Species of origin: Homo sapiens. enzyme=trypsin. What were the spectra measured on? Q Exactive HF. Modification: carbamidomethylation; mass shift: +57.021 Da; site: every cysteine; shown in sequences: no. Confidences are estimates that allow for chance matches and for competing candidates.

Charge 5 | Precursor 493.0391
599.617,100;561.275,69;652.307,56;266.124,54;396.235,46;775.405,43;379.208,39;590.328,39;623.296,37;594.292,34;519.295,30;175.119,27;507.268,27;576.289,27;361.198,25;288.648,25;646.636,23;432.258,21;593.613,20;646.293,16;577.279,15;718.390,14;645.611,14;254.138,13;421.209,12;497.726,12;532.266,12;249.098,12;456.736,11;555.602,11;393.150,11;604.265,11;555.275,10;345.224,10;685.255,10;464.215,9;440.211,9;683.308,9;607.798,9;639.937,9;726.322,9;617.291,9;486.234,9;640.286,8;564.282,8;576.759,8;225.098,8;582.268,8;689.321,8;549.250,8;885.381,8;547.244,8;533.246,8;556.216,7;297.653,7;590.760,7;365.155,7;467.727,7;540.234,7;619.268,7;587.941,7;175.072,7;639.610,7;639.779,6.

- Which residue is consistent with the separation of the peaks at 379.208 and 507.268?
  The step is 128.060; glutamine (Q) has residue mass 128.059 and matches it.

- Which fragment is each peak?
  internal SS (175.072), y1 (175.119), internal HS (225.098), b2-NH3 (249.098), b4++ (254.138), b2 (266.124), b5-H2O++ (288.648), b5++ (297.653), y3 (345.224), b3-H2O (361.198), b3 (379.208), y4 (432.258), y9++ (456.736), b4 (507.268), y16+++ (532.266), y12-H2O++ (555.275), y17+++ (561.275), y12++ (564.282), b5-H2O (576.289), b5-NH3 (577.279), y6 (590.328), y18+++ (599.617), y13++ (607.798), y19+++ (623.296), y20+++ (652.307), y7 (718.390), y8 (775.405)

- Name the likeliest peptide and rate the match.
  HQLQSADSSRHSGTGHGQASSAVR
Conf.: confident
Runners-up: none in contention

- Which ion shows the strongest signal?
  m/z 599.617 corresponds to y18+++, i.e. the last 18 residues (DSSRHSGTGHGQASSAVR), charge 3+.

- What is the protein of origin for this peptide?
  Filaggrin (FLG, P20930), residues 712 to 735.

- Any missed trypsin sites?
  1, namely after R10.

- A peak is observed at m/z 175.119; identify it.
  Ion y1 is the peak at m/z 175.119: the last residue (R), charge 1+.